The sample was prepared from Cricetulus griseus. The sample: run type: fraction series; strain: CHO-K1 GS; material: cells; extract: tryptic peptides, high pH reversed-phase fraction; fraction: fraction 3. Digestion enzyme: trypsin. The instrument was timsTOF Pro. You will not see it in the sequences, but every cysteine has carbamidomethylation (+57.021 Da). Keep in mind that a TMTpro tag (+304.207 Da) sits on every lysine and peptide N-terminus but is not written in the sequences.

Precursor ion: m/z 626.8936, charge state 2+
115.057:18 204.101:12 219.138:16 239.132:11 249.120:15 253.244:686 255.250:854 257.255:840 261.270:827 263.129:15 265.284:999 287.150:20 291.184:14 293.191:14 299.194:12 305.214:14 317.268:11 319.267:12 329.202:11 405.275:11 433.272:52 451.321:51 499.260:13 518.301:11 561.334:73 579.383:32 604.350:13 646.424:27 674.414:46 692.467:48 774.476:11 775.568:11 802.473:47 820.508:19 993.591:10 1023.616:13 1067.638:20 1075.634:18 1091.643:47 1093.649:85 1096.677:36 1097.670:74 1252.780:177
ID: QGALGAK (strong, 90%)
Modifications: only the fixed ones; Molecular formula: C43[13C]14H99N11[15N]4O15; Monoisotopic mass: 1251.7796 Da; Share of listed intensity explained: 11%; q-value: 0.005; Measured neutral mass: 1251.773 Da; Residues the ladder does not order: G2-A3, G5-A6
Peak labels: y1 at 451.321, y3 at 579.383, y4 at 692.467, y6 at 820.508, b1 at 433.272, b3 at 561.334, b4 at 674.414, b6 at 802.473, a1 at 405.275, a4 at 646.424, a6 at 774.476, precursor at 1252.780, intact tag at 305.214